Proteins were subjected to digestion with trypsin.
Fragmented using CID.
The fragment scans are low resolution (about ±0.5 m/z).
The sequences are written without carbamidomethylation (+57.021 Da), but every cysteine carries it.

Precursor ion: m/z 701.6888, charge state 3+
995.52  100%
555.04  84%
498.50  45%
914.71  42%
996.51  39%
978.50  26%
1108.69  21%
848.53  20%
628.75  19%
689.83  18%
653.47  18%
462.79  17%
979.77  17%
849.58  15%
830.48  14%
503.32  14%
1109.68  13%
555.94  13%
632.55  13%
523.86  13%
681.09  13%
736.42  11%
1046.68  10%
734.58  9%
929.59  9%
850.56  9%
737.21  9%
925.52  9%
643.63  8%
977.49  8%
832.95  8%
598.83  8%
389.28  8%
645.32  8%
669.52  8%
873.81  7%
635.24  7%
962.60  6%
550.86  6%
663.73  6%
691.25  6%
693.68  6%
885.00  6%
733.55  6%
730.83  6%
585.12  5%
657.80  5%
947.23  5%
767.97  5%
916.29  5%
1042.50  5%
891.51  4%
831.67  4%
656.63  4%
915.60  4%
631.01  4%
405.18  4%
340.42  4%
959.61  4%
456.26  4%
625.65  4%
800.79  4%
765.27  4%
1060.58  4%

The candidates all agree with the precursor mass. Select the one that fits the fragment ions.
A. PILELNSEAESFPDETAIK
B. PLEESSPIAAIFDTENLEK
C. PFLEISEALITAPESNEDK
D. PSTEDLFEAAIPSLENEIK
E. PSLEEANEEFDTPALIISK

B
Matched b and y ions: 1 for A, 15 for B, 2 for C, 9 for D and 2 for E.

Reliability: 99%
Peak assignments:
ion	m/z
y8 or b10	995.52
y9²⁺ or b11²⁺	555.04
b10²⁺	498.50
b17²⁺	914.71
y8-NH3	978.50
b11 or y9	1108.69
y7	848.53
b12²⁺	628.75
b9²⁺	462.79
y7-H2O	830.48
y4	503.32
y5	632.55
b14²⁺	736.42
y8-H2O or b10-H2O	977.49
y3	389.28
y6	733.55
y17²⁺	947.23
y7-H2O 13C	831.67
b3	340.42